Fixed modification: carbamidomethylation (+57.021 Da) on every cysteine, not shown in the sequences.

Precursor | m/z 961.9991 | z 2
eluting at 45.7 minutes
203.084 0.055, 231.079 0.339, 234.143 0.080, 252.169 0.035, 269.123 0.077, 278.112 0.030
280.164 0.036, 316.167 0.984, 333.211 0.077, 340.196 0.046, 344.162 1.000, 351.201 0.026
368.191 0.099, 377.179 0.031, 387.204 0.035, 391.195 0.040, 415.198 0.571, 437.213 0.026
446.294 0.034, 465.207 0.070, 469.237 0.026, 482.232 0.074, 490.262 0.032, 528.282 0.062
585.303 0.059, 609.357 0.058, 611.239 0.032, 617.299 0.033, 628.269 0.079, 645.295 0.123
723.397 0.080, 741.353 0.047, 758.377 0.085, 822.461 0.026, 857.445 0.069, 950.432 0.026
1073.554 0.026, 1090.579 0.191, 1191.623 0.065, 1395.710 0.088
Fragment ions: a2 = 203.084; b2 = 231.079; y2 = 234.143; int(PGN) = 269.123; int(NY) = 278.112; b3-CH4SO = 280.164; a3 = 316.167; y3 = 333.211; b3 = 344.162; b4-CH4SO = 351.201; int(PGNV) = 368.191; int(VNY) = 377.179; a4 = 387.204; int(NYI) = 391.195; b4 = 415.198; y4 = 446.294; int(PGNVN) = 482.232; int(VNYI) = 490.262; b5 = 528.282; b6 = 585.303; y5 = 609.357; int(PGNVNY) = 645.295; y6 = 723.397; y7 = 822.461; y10-NH3 = 1073.554; y10 = 1090.579; y11 = 1191.623; y13 = 1395.710
Leading candidate: [+26.0157]-M[+15.9949]GLALGFTPGNVNYIVSK, 90%
Theoretical neutral mass: 1921.9972 Da | Cleavages seen: 13 of 17 | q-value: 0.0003

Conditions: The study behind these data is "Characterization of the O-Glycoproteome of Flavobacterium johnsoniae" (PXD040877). The sample was obtained from Flavobacterium johnsoniae UW101. Sample conditions: strain: UW101; material: soluble fraction; extract: SDS-PAGE gel bands, trypsin digest. Proteins were digested with trypsin. Instrument = Orbitrap Fusion Lumos.